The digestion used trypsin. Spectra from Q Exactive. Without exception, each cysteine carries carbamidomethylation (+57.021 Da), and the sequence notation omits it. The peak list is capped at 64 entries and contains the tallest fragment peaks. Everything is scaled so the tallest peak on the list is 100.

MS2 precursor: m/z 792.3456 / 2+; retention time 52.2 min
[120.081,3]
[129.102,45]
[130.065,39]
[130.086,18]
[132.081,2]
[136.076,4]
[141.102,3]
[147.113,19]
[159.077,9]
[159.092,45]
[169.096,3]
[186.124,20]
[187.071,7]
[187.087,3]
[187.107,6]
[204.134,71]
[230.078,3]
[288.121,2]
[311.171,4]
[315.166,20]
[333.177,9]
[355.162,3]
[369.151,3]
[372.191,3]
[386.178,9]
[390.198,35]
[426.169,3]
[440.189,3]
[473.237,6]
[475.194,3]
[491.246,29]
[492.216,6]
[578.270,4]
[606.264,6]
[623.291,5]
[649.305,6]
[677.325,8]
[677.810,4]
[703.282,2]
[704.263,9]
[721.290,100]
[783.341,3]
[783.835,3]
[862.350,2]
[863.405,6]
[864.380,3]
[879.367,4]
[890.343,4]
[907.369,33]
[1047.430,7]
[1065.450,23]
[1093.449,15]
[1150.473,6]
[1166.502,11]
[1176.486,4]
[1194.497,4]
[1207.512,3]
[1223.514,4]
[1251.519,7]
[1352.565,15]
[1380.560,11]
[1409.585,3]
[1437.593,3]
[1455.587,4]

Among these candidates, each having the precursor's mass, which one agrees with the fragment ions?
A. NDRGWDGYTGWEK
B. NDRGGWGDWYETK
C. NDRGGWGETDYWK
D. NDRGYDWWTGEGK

D fits best.

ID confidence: 0.99
Identified fragments: b6 = 721.290; y2 = 204.134; imm(W) = 159.092; y1-H2O = 129.102; y4 = 390.198; b7 = 907.369; y5 = 491.246; a8 = 1065.450; y3-H2O = 315.166; y2-H2O = 186.124; y1 = 147.113; y1-NH3 = 130.086; b8 = 1093.449; a11 = 1352.565; b11 = 1380.560; a9 = 1166.502; y3 = 333.177; b6-NH3 = 704.263; internal TG = 159.077; b3 = 386.178; y6 = 677.325; b10 = 1251.519; internal GE = 187.071; y7 = 863.405; y2-NH3 = 187.107; y5-H2O = 473.237; b5 = 606.264; b9-H2O = 1176.486; b9 = 1194.497; imm(Y) = 136.076; y11(2+) = 677.810; a5 = 578.270; b7-NH3 = 890.343; y4-H2O = 372.191; b4-NH3 = 426.169; b12 = 1437.593; b3-NH3 = 369.151; prec-NH3(2+) = 783.835; prec-H2O(2+) = 783.341; a12 = 1409.585; b2 = 230.078; internal TGE = 288.121; b6-H2O = 703.282